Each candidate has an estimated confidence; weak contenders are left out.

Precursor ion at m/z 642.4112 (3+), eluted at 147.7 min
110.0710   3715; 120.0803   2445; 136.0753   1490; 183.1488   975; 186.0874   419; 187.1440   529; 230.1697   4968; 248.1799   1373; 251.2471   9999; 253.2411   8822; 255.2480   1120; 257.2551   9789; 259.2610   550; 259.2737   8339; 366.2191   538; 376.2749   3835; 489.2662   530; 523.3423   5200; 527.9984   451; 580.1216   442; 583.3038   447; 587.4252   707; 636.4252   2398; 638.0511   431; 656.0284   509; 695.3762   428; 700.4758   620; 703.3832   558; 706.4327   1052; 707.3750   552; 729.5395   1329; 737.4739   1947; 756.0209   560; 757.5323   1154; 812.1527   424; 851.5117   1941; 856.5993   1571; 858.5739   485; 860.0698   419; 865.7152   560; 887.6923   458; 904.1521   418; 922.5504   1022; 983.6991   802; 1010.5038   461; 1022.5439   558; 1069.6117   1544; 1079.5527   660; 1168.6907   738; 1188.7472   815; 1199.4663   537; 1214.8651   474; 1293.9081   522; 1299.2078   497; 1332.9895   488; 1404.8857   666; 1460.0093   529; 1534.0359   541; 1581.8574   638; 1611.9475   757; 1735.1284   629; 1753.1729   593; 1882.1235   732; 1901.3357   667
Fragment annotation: 523.3423 = y2; 230.1697 = intact tag; 376.2749 = y1; 120.0803 = Imm-F; 636.4252 = y3; 737.4739 = y4; 851.5117 = y5; 856.5993 = b4; 1069.6117 = y7; 729.5395 = a3; 757.5323 = b3; 922.5504 = y6; 1188.7472 = b7; 1168.6907 = y8; 587.4252 = b1
ID: (tmt)-K(tmt)GIVFANTLFK(tmt) (99%)
Molecular formula: C84[13C]12H156N17[15N]3O20 | Theoretical neutral mass: 1924.2118 Da | Matched intensity: 32% | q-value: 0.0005 | Stretches of unproven order: G2-I3

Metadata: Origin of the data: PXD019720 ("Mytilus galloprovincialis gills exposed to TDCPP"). The sample originates from Mytilus galloprovincialis. Experimental condition: run type: fraction series; material: gills; mixed conditions: control, solvent control (acetone) and TDCPP 10 µg/L at 7 and 28 days; extract: high pH reversed-phase peptide fraction; fraction: fraction 8. Digestion of the proteins employed trypsin. MS instrument: LTQ Orbitrap Elite.